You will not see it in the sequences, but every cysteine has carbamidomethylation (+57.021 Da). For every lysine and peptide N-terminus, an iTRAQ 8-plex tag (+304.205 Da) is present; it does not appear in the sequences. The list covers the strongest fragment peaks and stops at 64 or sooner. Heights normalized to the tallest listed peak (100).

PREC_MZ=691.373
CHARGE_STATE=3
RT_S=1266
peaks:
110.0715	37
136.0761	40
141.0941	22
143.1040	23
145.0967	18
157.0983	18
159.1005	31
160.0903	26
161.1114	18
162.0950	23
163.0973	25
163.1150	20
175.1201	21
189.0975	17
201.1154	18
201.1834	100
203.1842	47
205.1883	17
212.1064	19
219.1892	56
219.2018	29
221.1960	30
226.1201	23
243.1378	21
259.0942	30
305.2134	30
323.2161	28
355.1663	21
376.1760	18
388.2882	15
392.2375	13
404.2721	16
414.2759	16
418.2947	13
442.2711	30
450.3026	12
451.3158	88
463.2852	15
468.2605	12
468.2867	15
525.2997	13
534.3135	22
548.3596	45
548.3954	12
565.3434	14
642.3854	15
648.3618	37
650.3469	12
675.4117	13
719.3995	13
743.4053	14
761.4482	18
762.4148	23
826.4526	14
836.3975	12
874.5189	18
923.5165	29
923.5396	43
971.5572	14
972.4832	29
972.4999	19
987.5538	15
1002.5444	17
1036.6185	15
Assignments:
m/z 175.12: y1
m/z 534.31: y4
m/z 762.41: y6
m/z 442.27: b1
m/z 642.39: b3
m/z 972.50: b6
m/z 826.45: b12^2
m/z 1036.62: y9-CH4SO
m/z 525.30: b2-H2O
m/z 414.28: a1
m/z 110.07: immonium H
m/z 305.21: tag ion
Sequences that fit:
#1 HTVNTDLPQEVLM(+15.99)VR	0.90
Mods: oxidation on M13; Cleavages seen: 7 of 14; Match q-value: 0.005; Precursor neutral mass: 2071.097 Da

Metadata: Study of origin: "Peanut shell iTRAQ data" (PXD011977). Derived from Arachis hypogaea. The proteins had been digested by trypsin. The instrument in this experiment was TripleTOF 5600.